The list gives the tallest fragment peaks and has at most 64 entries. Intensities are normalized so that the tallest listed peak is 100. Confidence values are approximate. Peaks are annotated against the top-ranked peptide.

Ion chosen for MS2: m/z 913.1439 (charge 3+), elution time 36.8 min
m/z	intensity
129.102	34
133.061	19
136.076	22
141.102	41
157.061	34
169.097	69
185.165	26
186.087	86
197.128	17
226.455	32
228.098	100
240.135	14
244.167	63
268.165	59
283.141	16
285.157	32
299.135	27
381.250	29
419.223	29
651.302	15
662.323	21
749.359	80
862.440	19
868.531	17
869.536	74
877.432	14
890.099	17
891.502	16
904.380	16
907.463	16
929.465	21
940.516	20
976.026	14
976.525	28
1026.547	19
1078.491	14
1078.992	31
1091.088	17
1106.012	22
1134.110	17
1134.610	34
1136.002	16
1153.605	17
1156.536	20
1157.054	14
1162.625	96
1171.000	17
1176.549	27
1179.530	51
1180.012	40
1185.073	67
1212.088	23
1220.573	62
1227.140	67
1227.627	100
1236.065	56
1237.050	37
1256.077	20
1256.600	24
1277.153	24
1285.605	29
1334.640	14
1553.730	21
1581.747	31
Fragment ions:
mz,ion
1162.625,y22++
186.087,b2
1227.140,y23++
1134.610,y21++ isotope
129.102,y1-H2O
285.157,b3
976.525,y18++ isotope
929.465,y8
940.516,y17++
1026.547,y19++
1153.605,b22++
1134.110,y21++
907.463,parent-NH3+++
976.026,y18++
Proposed peptide: ANVEGSQTAVASVRPILDERDPDLGK - 90%
Modifications: none
Molecular formula: C115H193N35O42
Monoisotopic mass: 2736.4042 Da
Precursor error: +2.1 ppm
Backbone bonds with an ion: 9 of 25
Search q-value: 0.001
Neutral mass: 2736.410 Da
Residues whose order the peaks leave open: A1-N2, S6-Q7, V10-D18, E19-P22, D23-K26

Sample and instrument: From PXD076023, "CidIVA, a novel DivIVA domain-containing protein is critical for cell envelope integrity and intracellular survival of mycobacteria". Protease for the digest: trypsin. Mass spectrometer orbitrap, fragmentation HCD.